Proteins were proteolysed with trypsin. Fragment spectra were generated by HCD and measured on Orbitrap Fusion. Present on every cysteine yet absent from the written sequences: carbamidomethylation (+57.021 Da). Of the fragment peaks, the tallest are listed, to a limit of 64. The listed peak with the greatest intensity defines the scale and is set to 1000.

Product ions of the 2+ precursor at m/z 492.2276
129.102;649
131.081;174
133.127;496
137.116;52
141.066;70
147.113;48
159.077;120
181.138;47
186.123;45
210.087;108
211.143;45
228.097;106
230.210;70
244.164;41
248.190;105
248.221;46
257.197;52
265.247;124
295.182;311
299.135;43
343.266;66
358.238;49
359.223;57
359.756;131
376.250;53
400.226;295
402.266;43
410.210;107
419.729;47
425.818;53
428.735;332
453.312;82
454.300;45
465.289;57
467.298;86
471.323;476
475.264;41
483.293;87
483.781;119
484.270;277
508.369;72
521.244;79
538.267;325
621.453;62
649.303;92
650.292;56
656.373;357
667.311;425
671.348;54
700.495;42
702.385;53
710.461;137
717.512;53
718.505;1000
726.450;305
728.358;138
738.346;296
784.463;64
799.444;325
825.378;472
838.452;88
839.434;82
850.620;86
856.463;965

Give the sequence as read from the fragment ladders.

The precursor, m/z 492.2276 with charge state 2+, has neutral mass 982.441 Da.

For the y series, read from the C-terminus and start from water plus a proton (19.018):
y1 181.138: +162.120 = R(+6.02)
y2 295.182: +114.044 = N
y3 410.210: +115.028 = D
y4 538.267: +128.057 = Q
y5 667.311: +129.044 = E
y6 738.346: +71.035 = A
y7 825.378: +87.032 = S
What is left from the last y ion to MH+: 158.07 = possibly A + S, or G + T (order not shown)

These steps get as far as {158.07}SAEQDNR(+6.02), leaving the gaps open.

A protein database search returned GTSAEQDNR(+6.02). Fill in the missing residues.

GT accounts for the 158.07 gap (calc. 158.069).
Its calculated mass is 982.441 Da, and the precursor gives 982.441.

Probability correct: 0.99
Fragment annotation:
y7: 825.378
y5: 667.311
y4: 538.267
y2: 295.182
y6: 738.346
a2: 131.081
b2: 159.077
y3: 410.210
b3-H2O: 228.097
y5-H2O: 649.303
y4-NH3: 521.244
b2-H2O: 141.066
y1: 181.138
b4-H2O: 299.135